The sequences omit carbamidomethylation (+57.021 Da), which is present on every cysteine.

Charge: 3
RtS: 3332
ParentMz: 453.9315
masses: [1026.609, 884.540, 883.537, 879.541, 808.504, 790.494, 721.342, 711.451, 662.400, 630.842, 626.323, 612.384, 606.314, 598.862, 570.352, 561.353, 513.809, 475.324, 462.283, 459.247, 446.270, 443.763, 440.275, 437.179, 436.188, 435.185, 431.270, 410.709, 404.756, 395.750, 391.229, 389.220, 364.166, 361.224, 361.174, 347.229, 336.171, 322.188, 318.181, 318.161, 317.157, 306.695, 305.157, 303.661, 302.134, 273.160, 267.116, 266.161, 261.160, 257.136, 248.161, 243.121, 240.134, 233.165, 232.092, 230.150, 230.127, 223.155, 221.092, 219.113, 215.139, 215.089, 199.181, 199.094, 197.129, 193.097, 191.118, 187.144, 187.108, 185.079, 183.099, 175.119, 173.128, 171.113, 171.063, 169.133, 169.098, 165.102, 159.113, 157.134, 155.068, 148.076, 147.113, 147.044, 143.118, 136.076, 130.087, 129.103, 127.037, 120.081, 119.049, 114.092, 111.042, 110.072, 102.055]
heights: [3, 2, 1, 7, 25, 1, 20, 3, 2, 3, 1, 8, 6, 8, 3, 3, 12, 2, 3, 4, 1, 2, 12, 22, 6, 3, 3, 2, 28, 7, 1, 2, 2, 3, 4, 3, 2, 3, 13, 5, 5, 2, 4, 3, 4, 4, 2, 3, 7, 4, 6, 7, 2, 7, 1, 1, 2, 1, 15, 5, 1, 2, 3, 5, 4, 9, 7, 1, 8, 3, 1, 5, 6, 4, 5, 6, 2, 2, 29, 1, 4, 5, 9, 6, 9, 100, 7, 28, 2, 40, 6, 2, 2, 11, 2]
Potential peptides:
* YGLFAPVHKVTK (almost certain)
Modified residues: none; Elemental formula: C66H102N16O15; Precursor error: +1.2 ppm; Explained intensity: 65%; Backbone bonds with an ion: 11 of 11
Marked peaks:
| m/z | ion |
|---|---|
| 110.072 | imm H |
| 120.081 | imm F |
| 129.103 | y1-H2O |
| 130.087 | y1-NH3 |
| 136.076 | imm Y |
| 143.118 | int. GL-CO |
| 147.113 | y1 |
| 169.098 | int. AP |
| 169.133 | int. PV-CO |
| 171.113 | int. GL |
| 191.118 | int. FA-CO |
| 193.097 | a2 |
| 197.129 | int. PV |
| 219.113 | int. FA |
| 221.092 | b2 |
| 230.150 | y2-H2O |
| 233.165 | int. LF-CO |
| 248.161 | y2 |
| 261.160 | int. LF |
| 266.161 | int. HK |
| 306.695 | y5^2 |
| 318.181 | int. GLF |
| 347.229 | y3 |
| 389.220 | int. GLFA |
| 395.750 | y7-H2O^2 |
| 404.756 | y7^2 |
| 431.270 | y8-H2O^2 |
| 440.275 | y8^2 |
| 462.283 | int. PVHK |
| 475.324 | y4 |
| 513.809 | y9^2 |
| 561.353 | int. PVHKV |
| 570.352 | y10^2 |
| 598.862 | y11^2 |
| 612.384 | y5 |
| 662.400 | int. PVHKVT |
| 711.451 | y6 |
| 790.494 | y7-H2O |
| 808.504 | y7 |
| 879.541 | y8 |
| 1026.609 | y9 |

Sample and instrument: Sample from Homo sapiens. Recorded for this sample: strain: K562; material: cytoplasmic fraction; extract: total protein; method: nanoLC-MS/MS Q Exactive Plus, data-dependent. The peptides result from digestion with trypsin. The data were collected using HCD fragmentation.